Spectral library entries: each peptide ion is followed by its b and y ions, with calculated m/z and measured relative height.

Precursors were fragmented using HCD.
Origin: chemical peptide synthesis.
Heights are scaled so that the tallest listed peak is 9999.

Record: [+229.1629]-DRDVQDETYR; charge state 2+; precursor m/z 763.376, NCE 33
175.1190 : 6298 (y1)
345.1971 : 2099 (b1)
439.2299 : 2900 (y3)
479.7432 : 2900 (b6++)
501.2982 : 1000 (b2)
568.2725 : 9999 (y4)
591.2809 : 8100 (y9++)
594.7883 : 1000 (b8++)
616.3252 : 2400 (b3)
676.3200 : 2700 (b9++)
683.2995 : 700 (y5)
910.4265 : 3401 (y7)
958.4791 : 8398 (b6)
1025.4534 : 1100 (y8)
1087.5217 : 1899 (b7)
1351.6327 : 2099 (b9)

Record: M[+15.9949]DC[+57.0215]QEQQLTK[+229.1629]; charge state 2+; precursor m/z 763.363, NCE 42
263.0696 : 3899 (b2)
376.2757 : 7099 (y1)
423.1003 : 3200 (b3)
477.3234 : 9999 (y2)
551.1589 : 500 (b4)
590.4075 : 5497 (y3)
680.2014 : 400 (b5)
718.4661 : 2500 (y4)
846.5247 : 1500 (y5)
975.5672 : 1000 (y6)

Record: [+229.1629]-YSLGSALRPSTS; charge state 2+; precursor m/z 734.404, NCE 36
106.0499 : 300 (y1)
207.0975 : 1200 (y2)
294.1296 : 400 (y3)
391.1823 : 4399 (y4)
393.2336 : 6498 (b1)
480.2656 : 4199 (b2)
539.3163 : 9999 (b8++)
547.2834 : 700 (y5)
593.3496 : 2300 (b3)
631.3588 : 700 (b10++)
650.3711 : 1800 (b4)
660.3675 : 1000 (y6)
731.4046 : 800 (y7)
737.4031 : 3300 (b5)
808.4402 : 5000 (b6)
818.4366 : 900 (y8)
875.4581 : 2800 (y9)
921.5243 : 2400 (b7)
988.5422 : 1899 (y10)
1075.5742 : 4199 (y11)

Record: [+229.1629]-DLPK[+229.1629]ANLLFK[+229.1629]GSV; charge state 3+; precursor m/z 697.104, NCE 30
345.1971 : 7001 (b1)
456.7996 : 2300 (b4++)
458.2812 : 4199 (b2)
492.3181 : 3000 (b5++)
549.3396 : 5800 (b6++)
605.8817 : 7499 (b7++)
619.3976 : 2600 (y4)
662.4236 : 9999 (b8++)
735.9579 : 2500 (b9++)
766.4661 : 4699 (y5)
816.5161 : 5297 (y11++)
873.0581 : 4299 (y12++)
879.5501 : 2600 (y6)
992.6342 : 800 (y7)
1106.6771 : 700 (y8)
1177.7142 : 600 (y9)

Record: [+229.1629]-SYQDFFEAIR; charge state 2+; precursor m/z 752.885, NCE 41
175.1190 : 8798 (y1)
288.2030 : 1100 (y2)
317.2022 : 3000 (b1)
359.2401 : 3999 (y3)
480.2656 : 1999 (b2)
488.2827 : 700 (y4)
608.3242 : 1600 (b3)
635.3511 : 800 (y5)
723.3511 : 9999 (b4)
782.4196 : 5497 (y6)
870.4195 : 4399 (b5)
897.4465 : 800 (y7)
1017.4879 : 1800 (b6)
1025.5051 : 500 (y8)
1146.5305 : 1700 (b7)
1188.5684 : 400 (y9)
1217.5676 : 600 (b8)

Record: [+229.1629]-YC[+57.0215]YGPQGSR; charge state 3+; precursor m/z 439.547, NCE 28
175.1190 : 1600 (y1)
272.6455 : 5600 (y5++)
301.1562 : 2099 (y6++)
319.1725 : 2300 (y3)
382.6879 : 900 (y7++)
447.2310 : 1899 (y4)
544.2838 : 7597 (y5)
553.2642 : 9999 (b2)
601.3052 : 7597 (y6)
716.3275 : 1200 (b3)
764.3686 : 4099 (y7)
773.3490 : 1500 (b4)

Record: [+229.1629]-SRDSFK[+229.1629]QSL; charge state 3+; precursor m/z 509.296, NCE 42
132.1019 : 5400 (y1)
219.1339 : 3899 (y2)
237.1553 : 2900 (b2++)
294.6688 : 9999 (b3++)
317.2022 : 1600 (b1)
338.1848 : 1400 (b4++)
347.1925 : 700 (y3)
411.7190 : 800 (b5++)
473.3033 : 1100 (b2)
588.3303 : 2300 (b3)
590.3480 : 1999 (b6++)
675.3623 : 1200 (b4)
704.4504 : 1700 (y4)
822.4307 : 4899 (b5)
851.5188 : 700 (y5)
938.5508 : 1200 (y6)